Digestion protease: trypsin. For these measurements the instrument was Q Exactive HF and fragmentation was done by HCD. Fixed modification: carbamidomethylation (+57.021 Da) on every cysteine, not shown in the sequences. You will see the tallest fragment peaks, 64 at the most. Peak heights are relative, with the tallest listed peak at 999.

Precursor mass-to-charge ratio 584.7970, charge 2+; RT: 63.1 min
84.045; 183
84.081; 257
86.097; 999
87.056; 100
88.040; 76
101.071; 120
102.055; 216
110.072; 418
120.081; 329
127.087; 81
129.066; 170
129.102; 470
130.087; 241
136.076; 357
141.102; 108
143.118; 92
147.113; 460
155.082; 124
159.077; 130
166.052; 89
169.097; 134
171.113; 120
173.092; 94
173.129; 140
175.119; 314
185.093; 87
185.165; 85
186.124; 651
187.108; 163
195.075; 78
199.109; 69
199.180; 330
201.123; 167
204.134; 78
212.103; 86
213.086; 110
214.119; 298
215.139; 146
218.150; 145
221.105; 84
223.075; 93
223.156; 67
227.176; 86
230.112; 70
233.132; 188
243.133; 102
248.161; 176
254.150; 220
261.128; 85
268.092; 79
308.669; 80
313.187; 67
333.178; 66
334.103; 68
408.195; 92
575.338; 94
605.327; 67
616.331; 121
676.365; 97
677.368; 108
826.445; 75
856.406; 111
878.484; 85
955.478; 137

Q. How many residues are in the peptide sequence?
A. The peptide is 11 residues long.

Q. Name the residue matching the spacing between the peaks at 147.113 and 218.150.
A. Delta = 71.037; match: alanine (A) (residue mass 71.037).

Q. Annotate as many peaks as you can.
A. {"immonium K-NH3": 84.081, "a1": 87.056, "immonium D": 88.040, "immonium F": 120.081, "y1-H2O": 129.102, "y1-NH3": 130.087, "y1": 147.113, "a2": 186.124, "y2-NH3": 201.123, "b2": 214.119, "y2": 218.150, "b3": 313.187, "y3": 333.178, "y8": 856.406, "y9": 955.478}

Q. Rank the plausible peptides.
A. {"NVVTSSFTDAK": "high, 99%"}

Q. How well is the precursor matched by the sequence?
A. The expected m/z is 584.7959, making the error +1.9 ppm.